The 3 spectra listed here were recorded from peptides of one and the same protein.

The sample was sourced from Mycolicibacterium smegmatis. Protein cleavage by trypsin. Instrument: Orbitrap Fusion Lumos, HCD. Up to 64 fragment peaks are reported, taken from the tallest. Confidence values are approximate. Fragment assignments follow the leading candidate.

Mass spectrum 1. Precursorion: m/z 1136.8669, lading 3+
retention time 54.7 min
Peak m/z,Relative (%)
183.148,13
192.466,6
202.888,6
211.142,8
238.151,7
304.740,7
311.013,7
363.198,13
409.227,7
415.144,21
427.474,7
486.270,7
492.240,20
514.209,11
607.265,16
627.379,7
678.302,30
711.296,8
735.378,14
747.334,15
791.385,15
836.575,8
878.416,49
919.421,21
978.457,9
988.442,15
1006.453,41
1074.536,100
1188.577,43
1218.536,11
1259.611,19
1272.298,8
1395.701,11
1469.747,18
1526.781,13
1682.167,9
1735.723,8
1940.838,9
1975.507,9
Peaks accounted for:
m/z 183.148: int PI-CO
m/z 211.142: int PI
m/z 363.198: y3+
m/z 415.144: int PDSD
m/z 492.240: y4+
m/z 514.209: int PDSDV
m/z 607.265: y5+
m/z 678.302: y6+
m/z 735.378: y14++
m/z 747.334: b7+
m/z 791.385: y7+
m/z 878.416: y8+
m/z 919.421: b9+
m/z 978.457: a10+
m/z 988.442: b10-H2O+
m/z 1006.453: b10+
m/z 1074.536: y10+
m/z 1188.577: y11+
m/z 1218.536: b12+
m/z 1259.611: y12+
m/z 1469.747: y14+
m/z 1526.781: y15+
m/z 1735.723: b17+
What it could be:
* AGFRAEDATSPDSDVTDFGPIANPVSIADESTR, probability 99%

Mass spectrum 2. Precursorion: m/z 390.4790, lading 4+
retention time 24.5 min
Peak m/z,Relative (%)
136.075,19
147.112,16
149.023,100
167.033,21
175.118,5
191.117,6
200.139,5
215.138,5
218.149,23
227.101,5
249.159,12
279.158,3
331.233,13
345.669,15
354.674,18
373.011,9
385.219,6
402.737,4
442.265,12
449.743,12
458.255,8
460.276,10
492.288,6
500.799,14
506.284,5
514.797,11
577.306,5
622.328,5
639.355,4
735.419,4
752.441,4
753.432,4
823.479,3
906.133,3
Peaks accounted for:
m/z 136.075: immonium Y
m/z 147.112: y1+
m/z 200.139: y2-H2O+
m/z 218.149: y2+
m/z 249.159: a2+
m/z 331.233: y3+
m/z 385.219: b6-H2O++
m/z 442.265: y4-H2O+
m/z 449.743: b7-NH3++
m/z 458.255: b7++
m/z 460.276: y4+
m/z 506.284: b8-NH3++
m/z 514.797: b8++
What it could be:
* YLRKPEQLAELAK, probability 99%

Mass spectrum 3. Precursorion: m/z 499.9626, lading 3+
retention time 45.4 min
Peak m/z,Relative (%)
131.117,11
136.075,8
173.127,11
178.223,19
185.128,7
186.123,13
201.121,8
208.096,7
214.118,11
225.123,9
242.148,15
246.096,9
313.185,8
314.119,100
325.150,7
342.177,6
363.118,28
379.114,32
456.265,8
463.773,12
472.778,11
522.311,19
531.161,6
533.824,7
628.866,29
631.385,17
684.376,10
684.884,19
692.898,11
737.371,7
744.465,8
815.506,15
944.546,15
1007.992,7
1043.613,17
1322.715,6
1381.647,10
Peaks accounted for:
m/z 225.123: b2-NH3+
m/z 242.148: b2+
m/z 313.185: int NVV
m/z 342.177: int QNV
m/z 463.773: y8-H2O++
m/z 472.778: y8++
m/z 522.311: y9++
m/z 628.866: y11++
m/z 631.385: y5+
m/z 684.376: y12-NH3++
m/z 692.898: y12++
m/z 737.371: b7-NH3+
m/z 744.465: y6+
m/z 815.506: y7+
m/z 944.546: y8+
m/z 1043.613: y9+
What it could be:
* LQNVVEALTNRLK, probability 99%

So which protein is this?
von Willebrand factor, type A (MSMEI_3556, I7GBT4).

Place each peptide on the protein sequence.
YLRKPEQLAELAK (513-525), AGFRAEDATSPDSDVTDFGPIANPVSIADESTR (526-558), LQNVVEALTNRLK (592-604).

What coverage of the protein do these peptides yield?
Covered: 59 of 762 residues = 8%.